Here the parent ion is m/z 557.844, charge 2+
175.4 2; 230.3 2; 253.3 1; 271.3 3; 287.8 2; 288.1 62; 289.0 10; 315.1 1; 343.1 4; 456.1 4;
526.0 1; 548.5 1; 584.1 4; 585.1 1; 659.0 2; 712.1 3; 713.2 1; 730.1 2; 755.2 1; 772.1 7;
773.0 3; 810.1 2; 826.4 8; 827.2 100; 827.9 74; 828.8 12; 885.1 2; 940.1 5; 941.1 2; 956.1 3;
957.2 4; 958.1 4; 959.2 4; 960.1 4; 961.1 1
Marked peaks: y2 (288.1); b1 (343.1); b2 (456.1); b3 (584.1); b3 iso1 (585.1); b4 (712.1); b4 iso1 (713.2); y6 (772.1); y6 iso1 (773.0); b5 (827.2); b6 (940.1); b6 iso1 (941.1)
Best hit: (tmt)-ILQQDIR (0.98)
Chemical formula: C46[13C]4H88N13[15N]O14; Monoisotopic mass: 1113.6709 Da; Cleavages seen: 6 of 6; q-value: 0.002; Protein: Protein Wnt-6 (WNT6, Q9Y6F9); Position in protein: 97-103

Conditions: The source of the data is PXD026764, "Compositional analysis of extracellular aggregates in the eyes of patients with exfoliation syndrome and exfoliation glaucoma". This one is from Homo sapiens. Conditions of this sample: material: lens capsule; fraction: 23% acetonitrile elution step. Proteolytic enzyme: trypsin. MS instrument: Orbitrap Fusion | fragmentation: CID. Fragments were measured at unit resolution, so match them within 0.5 m/z.